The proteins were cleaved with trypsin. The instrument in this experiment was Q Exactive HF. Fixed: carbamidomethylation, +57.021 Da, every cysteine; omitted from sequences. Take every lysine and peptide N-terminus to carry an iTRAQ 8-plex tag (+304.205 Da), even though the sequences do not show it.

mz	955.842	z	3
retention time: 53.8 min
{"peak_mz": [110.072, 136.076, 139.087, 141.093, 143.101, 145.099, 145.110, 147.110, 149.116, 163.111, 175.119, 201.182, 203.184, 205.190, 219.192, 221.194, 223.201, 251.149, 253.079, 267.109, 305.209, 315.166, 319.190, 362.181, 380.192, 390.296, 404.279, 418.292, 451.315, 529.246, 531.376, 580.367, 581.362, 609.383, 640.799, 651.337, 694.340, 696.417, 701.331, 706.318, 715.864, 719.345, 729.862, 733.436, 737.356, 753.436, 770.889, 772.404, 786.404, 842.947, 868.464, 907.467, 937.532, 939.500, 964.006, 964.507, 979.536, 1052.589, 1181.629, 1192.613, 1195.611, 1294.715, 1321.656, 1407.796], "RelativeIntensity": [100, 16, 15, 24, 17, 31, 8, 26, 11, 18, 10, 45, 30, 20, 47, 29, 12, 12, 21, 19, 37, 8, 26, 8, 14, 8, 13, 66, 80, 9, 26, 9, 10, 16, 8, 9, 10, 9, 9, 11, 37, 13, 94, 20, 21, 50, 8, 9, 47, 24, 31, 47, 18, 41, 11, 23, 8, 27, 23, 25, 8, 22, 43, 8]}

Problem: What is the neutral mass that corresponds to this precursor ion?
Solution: The m/z less the proton mass (1.00728), all multiplied by 3, is 2864.504 Da.

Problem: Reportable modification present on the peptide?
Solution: No.

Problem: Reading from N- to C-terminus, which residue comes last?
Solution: Lysine, written K.

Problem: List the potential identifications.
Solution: IISDACLDEHLLELADGSGTK
Assignment confidence: confident

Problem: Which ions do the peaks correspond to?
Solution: y1 (451.315), y3 (609.383), y4 (696.417), y5 (753.436), y6 (868.464), y7 (939.500), y8 (1052.589), y9 (1181.629), y10 (1294.715), y11 (1407.796), b1 (418.292), b2 (531.376), b4 (733.436), b6 (964.507), b8 (1192.613), b9 (1321.656), b10++ (729.862), b11++ (786.404), b12++ (842.947), b13++ (907.467), b14++ (964.006), a1 (390.296), internal HL (251.149), internal EH (267.109), internal EHL-H2O (362.181), internal EHL (380.192), immonium H (110.072)